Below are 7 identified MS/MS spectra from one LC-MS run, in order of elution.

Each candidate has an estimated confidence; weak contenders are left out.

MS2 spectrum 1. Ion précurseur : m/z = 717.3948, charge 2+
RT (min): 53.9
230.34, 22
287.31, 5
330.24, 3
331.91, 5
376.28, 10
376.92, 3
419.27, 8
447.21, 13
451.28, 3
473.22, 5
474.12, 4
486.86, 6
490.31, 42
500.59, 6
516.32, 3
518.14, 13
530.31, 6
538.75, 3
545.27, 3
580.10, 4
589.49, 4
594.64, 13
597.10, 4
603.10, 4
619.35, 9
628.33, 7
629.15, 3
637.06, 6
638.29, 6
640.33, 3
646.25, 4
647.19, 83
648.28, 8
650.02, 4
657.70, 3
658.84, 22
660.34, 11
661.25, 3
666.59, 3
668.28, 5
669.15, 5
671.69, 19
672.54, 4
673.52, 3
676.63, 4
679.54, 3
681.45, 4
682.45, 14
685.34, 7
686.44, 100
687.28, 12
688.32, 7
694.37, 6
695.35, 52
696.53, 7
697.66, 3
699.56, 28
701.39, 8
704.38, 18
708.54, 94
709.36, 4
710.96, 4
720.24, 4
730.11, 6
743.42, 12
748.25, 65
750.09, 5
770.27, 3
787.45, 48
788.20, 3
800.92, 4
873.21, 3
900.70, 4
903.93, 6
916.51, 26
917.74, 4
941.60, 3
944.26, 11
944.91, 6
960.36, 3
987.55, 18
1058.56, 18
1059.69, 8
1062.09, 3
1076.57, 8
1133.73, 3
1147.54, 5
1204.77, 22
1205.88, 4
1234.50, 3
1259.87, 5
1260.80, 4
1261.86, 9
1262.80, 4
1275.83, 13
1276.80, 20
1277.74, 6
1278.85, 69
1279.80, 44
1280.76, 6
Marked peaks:
376.28 → y1 +K[TMT6plex]
490.31 → y2 +N
589.49 → y3 +V
686.44 → y4 +P
787.45 → y5 +T
916.51 → y6 +E
987.55 → y7 +A
1147.54 → y8 +C[Carbamidomethyl]
287.31 → b1 +[TMT6plex]-G
447.21 → b2 +C[Carbamidomethyl]
518.14 → b3 +A
647.19 → b4 +E
748.25 → b5 +T
1058.56 → b8 +PVN
419.27 → a2
708.54 → precursor-18^2+
648.28 → b4 isotope
687.28 → y4 isotope
1059.69 → b8 isotope
Interpretation: [TMT6plex]-GC[Carbamidomethyl]AETPVNK[TMT6plex] [0.99]
Elemental formula: C55[13C]8H106N14[15N]2O19S; Error: +0.0 ppm; Backbone bonds with an ion: 8 of 8; Protein's organism: Paratrimastix pyriformis; Measured neutral mass: 1432.775 Da

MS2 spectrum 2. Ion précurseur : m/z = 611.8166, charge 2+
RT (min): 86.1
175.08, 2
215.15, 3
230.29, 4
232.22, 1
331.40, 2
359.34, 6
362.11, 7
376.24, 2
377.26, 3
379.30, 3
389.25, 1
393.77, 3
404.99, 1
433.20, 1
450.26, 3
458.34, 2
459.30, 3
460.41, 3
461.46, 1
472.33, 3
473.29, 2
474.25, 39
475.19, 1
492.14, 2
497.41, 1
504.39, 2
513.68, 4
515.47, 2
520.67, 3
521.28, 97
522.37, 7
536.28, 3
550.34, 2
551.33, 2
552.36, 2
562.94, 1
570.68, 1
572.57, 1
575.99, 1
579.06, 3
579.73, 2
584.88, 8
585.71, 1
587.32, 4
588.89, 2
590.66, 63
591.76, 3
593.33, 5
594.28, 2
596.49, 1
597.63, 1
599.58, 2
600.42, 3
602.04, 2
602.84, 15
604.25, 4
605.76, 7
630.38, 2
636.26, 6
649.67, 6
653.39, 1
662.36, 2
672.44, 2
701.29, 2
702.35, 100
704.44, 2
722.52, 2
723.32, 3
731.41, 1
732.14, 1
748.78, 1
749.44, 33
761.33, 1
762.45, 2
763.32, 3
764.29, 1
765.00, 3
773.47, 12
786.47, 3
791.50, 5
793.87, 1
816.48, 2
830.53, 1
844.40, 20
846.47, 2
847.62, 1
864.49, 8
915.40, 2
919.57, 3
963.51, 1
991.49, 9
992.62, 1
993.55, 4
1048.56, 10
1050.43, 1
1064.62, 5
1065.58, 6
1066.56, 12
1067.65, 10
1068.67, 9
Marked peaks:
175.08 → y1 +R
379.30 → y3 +FG
450.26 → y4 +A
521.28 → y5 +A
636.26 → y6 +N[Deamidated]
749.44 → y7 +L
864.49 → y8 +D
359.34 → b1 +[TMT6plex]-E
474.25 → b2 +D
587.32 → b3 +L
702.35 → b4 +N[Deamidated]
773.47 → b5 +A
844.40 → b6 +A
991.49 → b7 +F
1048.56 → b8 +G
215.15 → y2-17
846.47 → y8-18
602.84 → precursor-18^2+
475.19 → b2 isotope
522.37 → y5 isotope
847.62 → y8-18 isotope
992.62 → b7 isotope
Interpretation: [TMT6plex]-EDLN[Deamidated]AAFGR [0.99]
Elemental formula: C50[13C]4H84N13[15N]O18; Error: -0.5 ppm; Backbone bonds with an ion: 8 of 8; Protein's organism: Paratrimastix pyriformis; Measured neutral mass: 1221.619 Da

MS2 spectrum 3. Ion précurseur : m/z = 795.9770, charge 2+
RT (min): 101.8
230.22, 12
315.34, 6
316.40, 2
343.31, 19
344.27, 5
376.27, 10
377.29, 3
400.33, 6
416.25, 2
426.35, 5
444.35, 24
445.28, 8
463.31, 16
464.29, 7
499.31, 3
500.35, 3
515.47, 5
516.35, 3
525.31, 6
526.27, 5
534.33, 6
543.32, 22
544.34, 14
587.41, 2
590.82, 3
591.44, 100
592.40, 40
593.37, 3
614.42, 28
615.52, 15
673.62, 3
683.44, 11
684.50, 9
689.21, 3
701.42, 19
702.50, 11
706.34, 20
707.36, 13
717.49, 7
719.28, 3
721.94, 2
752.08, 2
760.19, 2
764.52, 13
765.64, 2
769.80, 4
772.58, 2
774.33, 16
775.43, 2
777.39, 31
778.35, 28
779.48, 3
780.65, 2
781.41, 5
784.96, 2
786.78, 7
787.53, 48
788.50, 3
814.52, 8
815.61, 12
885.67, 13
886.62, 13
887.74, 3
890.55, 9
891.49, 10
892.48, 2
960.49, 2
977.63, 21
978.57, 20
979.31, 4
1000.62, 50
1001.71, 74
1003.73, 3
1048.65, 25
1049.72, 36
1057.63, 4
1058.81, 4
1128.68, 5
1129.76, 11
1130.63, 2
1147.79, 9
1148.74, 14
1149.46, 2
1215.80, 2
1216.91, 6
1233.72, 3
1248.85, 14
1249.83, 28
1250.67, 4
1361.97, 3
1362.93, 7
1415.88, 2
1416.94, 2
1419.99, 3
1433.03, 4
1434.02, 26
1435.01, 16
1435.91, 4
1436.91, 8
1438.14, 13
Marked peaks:
376.27 → y1 +K[TMT6plex]
463.31 → y2 +S
534.33 → y3 +A
591.44 → y4 +G
706.34 → y5 +N[Deamidated]
777.39 → y6 +A
890.55 → y7 +L
977.63 → y8 +S
1048.65 → y9 +A
1147.79 → y10 +V
1248.85 → y11 +T
343.31 → b1 +[TMT6plex]-L
444.35 → b2 +T
543.32 → b3 +V
614.42 → b4 +A
701.42 → b5 +S
814.52 → b6 +L
885.67 → b7 +A
1000.62 → b8 +N[Deamidated]
1057.63 → b9 +G
1128.68 → b10 +A
1215.80 → b11 +S
960.49 → y8-17
1129.76 → y10-18
426.35 → b2-18
683.44 → b5-18
315.34 → a1
416.25 → a2
515.47 → a3
673.62 → a5
377.29 → y1 isotope
464.29 → y2 isotope
592.40 → y4 isotope
702.50 → b5 isotope
Interpretation: [TMT6plex]-LTVASLAN[Deamidated]GASK[TMT6plex] [0.99]
Elemental formula: C64[13C]8H125N15[15N]2O22; Error: +0.0 ppm; Backbone bonds with an ion: 11 of 11; Protein's organism: Paratrimastix pyriformis; Measured neutral mass: 1589.939 Da

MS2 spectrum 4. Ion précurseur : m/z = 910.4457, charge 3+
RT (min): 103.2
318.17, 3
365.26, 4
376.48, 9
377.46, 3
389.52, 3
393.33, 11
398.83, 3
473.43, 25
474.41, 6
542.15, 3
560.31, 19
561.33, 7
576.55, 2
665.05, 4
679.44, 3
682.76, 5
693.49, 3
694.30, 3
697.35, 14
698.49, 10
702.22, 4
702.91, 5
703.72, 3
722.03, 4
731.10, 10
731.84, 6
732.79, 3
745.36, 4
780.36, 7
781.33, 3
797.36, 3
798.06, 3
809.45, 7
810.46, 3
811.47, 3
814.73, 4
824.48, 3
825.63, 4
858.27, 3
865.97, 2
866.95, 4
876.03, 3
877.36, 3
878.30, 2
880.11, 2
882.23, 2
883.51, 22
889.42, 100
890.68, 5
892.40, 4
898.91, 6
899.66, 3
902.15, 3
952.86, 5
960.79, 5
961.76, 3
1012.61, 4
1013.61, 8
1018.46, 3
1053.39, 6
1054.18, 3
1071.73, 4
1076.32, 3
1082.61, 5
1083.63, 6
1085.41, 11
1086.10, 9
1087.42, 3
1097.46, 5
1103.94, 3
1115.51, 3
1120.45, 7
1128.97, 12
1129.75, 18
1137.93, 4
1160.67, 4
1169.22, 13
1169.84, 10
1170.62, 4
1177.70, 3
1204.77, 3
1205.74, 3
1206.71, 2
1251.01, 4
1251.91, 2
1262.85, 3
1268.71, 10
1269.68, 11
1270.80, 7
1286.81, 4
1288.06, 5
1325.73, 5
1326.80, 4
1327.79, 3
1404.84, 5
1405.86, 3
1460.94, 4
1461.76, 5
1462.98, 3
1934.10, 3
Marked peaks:
376.48 → y1 +K[TMT6plex]
473.43 → y2 +P
560.31 → y3 +S
697.35 → y4 +H
1012.61 → y7 +TDV
1460.94 → y11
731.10 → y11^2+
960.79 → y15^2+
393.33 → b1 +[TMT6plex]-Y
694.30 → b4 +PGM[Oxidation]
809.45 → b5 +D
1082.61 → b7 +C[Carbamidomethyl]I
1169.84 → b8 +S
1268.71 → b9 +V
1325.73 → b10 +G
1085.41 → b17^2+
1128.97 → b18^2+ +S
365.26 → a1
377.46 → y1 isotope
474.41 → y2 isotope
561.33 → y3 isotope
810.46 → b5 isotope
1326.80 → b10 isotope
Interpretation: [TMT6plex]-YPGM[Oxidation]DC[Carbamidomethyl]ISVGPYMTDVHSPK[TMT6plex] picked at isotope +1 [0.98]
Elemental formula: C114[13C]8H188N26[15N]2O36S3; Backbone bonds with an ion: 12 of 19; Protein's organism: Paratrimastix pyriformis; Measured neutral mass: 2728.315 Da (M+1 peak)

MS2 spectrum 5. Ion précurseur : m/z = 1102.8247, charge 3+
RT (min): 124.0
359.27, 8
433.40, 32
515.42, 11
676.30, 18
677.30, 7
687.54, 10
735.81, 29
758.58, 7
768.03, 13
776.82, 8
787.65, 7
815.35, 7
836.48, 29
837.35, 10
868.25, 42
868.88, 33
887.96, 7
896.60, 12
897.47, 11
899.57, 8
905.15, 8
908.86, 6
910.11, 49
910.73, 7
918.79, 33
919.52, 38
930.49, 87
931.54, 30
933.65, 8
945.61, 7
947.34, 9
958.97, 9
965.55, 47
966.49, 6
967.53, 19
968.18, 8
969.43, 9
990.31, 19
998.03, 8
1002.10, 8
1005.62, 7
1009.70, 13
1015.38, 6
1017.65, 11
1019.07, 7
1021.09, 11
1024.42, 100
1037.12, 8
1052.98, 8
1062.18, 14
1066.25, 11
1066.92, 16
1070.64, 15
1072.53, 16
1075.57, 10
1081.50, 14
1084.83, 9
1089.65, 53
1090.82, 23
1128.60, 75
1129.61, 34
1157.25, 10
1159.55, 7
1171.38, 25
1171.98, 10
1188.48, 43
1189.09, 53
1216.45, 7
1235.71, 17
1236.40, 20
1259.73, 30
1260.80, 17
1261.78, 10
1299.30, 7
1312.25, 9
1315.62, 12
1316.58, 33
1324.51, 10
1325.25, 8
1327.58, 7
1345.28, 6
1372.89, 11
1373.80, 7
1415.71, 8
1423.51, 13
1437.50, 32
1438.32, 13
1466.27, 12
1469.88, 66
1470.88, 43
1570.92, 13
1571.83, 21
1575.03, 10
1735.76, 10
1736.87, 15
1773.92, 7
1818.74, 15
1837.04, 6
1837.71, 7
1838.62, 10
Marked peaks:
433.40 → y2 +GK[TMT6plex]
836.48 → y5 +C[Carbamidomethyl]GW
965.55 → y6 +E
1128.60 → y7 +Y
1259.73 → y8 +M
1469.88 → y10 +PL
1570.92 → y11 +T
1188.48 → y18^2+
1327.58 → y20^2+ +YD
515.42 → b2 +[TMT6plex]-WV
930.49 → b5 +HYD
1316.58 → b8 +PC[Carbamidomethyl]E
687.54 → b9^2+ +G
1735.76 → b12 +C[Carbamidomethyl]SD
868.25 → b12^2+
918.79 → b13^2+ +T
1024.42 → b15^2+ +PL
1089.65 → b16^2+ +M
1171.38 → b17^2+ +Y
1235.71 → b18^2+ +E
1315.62 → b19^2+ +C[Carbamidomethyl]
1437.50 → b21^2+ +GW
359.27 → y1-17
910.11 → b13-18^2+
1159.55 → a7
837.35 → y5 isotope
931.54 → b5 isotope
966.49 → y6 isotope
1129.61 → y7 isotope
1260.80 → y8 isotope
1470.88 → y10 isotope
Interpretation: [TMT6plex]-WVHYDPC[Carbamidomethyl]EGC[Carbamidomethyl]SDTPLMYEC[Carbamidomethyl]GWGK[TMT6plex] picked at isotope +1 [0.99]
Elemental formula: C140[13C]8H211N33[15N]2O43S4; Backbone bonds with an ion: 13 of 22; Protein's organism: Paratrimastix pyriformis; Measured neutral mass: 3305.452 Da (M+1 peak)

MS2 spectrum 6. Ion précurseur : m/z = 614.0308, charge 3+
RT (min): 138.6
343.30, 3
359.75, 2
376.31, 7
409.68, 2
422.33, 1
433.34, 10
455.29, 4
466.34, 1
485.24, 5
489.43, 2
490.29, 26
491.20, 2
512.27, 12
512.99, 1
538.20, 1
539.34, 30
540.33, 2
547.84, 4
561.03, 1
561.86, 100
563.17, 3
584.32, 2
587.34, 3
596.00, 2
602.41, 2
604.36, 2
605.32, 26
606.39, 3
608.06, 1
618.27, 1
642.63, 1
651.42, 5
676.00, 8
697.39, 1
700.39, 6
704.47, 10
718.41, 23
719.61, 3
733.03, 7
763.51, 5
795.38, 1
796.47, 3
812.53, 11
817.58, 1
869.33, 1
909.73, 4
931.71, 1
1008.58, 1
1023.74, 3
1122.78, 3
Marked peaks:
376.31 → y1 +K[TMT6plex]
433.34 → y2 +G
490.29 → y3 +G
605.32 → y4 +N[Deamidated]
718.41 → y5 +L
359.75 → y5^2+
817.58 → y6 +V
651.42 → y10^2+
343.30 → b1 +[TMT6plex]-L
539.34 → b3 +PV
796.47 → b5 +PC[Carbamidomethyl]
909.73 → b6 +L
455.29 → b6^2+
1023.74 → b7 +N
512.27 → b7^2+
1122.78 → b8 +V
561.86 → b8^2+
676.00 → b10^2+ +LN[Deamidated]
704.47 → b11^2+ +G
733.03 → b12^2+ +G
587.34 → y4-18
700.39 → y5-18
491.20 → y3 isotope
540.33 → b3 isotope
606.39 → y4 isotope
719.61 → y5 isotope
Interpretation: [TMT6plex]-LPVPC[Carbamidomethyl]LNVLN[Deamidated]GGK[TMT6plex] [0.99]
Elemental formula: C77[13C]8H144N18[15N]2O22S; Error: +0.6 ppm; Backbone bonds with an ion: 10 of 12; Protein's organism: Paratrimastix pyriformis; Measured neutral mass: 1839.071 Da

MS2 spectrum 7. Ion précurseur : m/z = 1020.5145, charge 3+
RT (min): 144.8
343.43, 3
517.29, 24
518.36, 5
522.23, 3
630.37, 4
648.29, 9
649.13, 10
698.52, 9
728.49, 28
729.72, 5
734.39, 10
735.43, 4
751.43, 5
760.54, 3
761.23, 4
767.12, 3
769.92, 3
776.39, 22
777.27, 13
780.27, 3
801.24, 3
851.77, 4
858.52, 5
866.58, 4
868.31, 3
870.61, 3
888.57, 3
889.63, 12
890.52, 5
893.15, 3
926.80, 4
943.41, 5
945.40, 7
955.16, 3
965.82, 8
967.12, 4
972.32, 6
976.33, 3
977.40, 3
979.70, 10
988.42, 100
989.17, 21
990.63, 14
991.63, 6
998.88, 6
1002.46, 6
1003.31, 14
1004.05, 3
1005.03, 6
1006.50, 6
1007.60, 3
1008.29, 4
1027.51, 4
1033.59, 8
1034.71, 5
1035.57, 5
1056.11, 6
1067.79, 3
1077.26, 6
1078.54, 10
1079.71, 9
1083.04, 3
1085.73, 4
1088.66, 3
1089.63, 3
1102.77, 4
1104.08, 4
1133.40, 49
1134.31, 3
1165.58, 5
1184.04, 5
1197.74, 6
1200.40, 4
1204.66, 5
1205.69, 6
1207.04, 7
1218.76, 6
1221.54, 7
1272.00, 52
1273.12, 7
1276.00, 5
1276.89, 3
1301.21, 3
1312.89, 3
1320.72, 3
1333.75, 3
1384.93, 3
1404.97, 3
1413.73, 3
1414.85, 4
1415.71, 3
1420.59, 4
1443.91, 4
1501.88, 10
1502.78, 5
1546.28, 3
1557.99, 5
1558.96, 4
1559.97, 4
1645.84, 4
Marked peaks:
517.29 → y5
648.29 → y6 +M
776.39 → y7 +Q
889.63 → y8 +I
990.63 → y9 +T
1089.63 → y10 +V
1204.66 → y11 +D
1501.88 → y14 +PEA
1645.84 → y16 +SG
866.58 → b6
965.82 → b7 +V
1078.54 → b8 +L
1165.58 → b9 +S
1413.73 → b11 +TF
1557.99 → b13 +SG
1272.00 → b22^2+
630.37 → y6-18
1133.40 → b20-18^2+
518.36 → y5 isotope
777.27 → y7 isotope
890.52 → y8 isotope
991.63 → y9 isotope
1502.78 → y14 isotope
Interpretation: [TMT6plex]-SEYGTVVLSTFSGPEADVTIQMPGTSR picked at isotope +1 [0.99]
Elemental formula: C130[13C]4H213N32[15N]O46S; Backbone bonds with an ion: 13 of 26; Protein's organism: Paratrimastix pyriformis; Measured neutral mass: 3058.522 Da (M+1 peak)

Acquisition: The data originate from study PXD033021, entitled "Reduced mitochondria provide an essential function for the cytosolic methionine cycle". Species: Paratrimastix pyriformis. The study maps the subcellular proteome of the free-living anaerobic flagellate Paratrimastix pyriformis, which has reduced mitochondria, using LOPIT. Differential centrifugation fractions were TMT-labelled, pooled into one multiplex and split into high-pH reversed-phase fractions, to assign proteins to organelles including those of one-carbon folate metabolism. Recorded for this sample: material: cells; tmt channels: differential centrifugation subcellular fractions (LOPIT). Digestion protease: trypsin. The measurements used Orbitrap Fusion as the mass spectrometer and CID for fragmentation. Fragment m/z values are accurate only to about 0.5.